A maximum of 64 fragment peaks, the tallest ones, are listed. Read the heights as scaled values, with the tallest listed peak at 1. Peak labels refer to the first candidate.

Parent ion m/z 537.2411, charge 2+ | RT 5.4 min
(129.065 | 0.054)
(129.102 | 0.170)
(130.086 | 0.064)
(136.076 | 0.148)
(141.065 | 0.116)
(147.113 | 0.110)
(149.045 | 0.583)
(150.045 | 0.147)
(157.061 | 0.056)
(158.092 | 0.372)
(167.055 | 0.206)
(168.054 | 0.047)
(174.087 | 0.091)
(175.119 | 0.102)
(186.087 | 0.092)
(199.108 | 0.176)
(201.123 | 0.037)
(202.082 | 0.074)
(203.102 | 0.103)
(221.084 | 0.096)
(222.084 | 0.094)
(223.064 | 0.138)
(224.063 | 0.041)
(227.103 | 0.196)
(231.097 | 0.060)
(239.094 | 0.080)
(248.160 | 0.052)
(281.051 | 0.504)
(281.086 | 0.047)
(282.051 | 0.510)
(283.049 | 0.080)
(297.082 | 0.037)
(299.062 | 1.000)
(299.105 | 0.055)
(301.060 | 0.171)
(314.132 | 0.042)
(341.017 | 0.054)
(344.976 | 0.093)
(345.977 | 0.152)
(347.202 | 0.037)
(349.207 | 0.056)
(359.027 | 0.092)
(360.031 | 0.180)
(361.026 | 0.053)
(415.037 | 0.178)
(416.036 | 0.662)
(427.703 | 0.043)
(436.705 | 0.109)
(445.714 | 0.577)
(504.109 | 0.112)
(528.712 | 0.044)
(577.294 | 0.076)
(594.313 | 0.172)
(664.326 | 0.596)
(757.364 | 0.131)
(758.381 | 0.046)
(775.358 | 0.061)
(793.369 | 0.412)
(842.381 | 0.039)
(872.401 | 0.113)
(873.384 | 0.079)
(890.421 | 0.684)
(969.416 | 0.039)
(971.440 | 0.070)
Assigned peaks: 147.113 is y1; 248.160 is y2; 349.207 is y3; 594.313 is y6; 757.364 is y7; 872.401 is y8; 436.705 is y8^2; 202.082 is b2; 129.102 is y1-H2O; 130.086 is y1-NH3; 577.294 is y6-NH3; 427.703 is y8-H2O^2; 174.087 is a2; 136.076 is imm(Y)
Putative IDs: {"NSDYSSATTK": "90%"}
Precursor mass error: +0.3 ppm | Backbone bonds with an ion: 6 of 9 | Order taken from the database: N1-S2, S5-A7

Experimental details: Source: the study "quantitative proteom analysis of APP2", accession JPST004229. The sample was obtained from Arabidopsis thaliana. For digestion, trypsin was used. Setup: Orbitrap Exploris 480, HCD.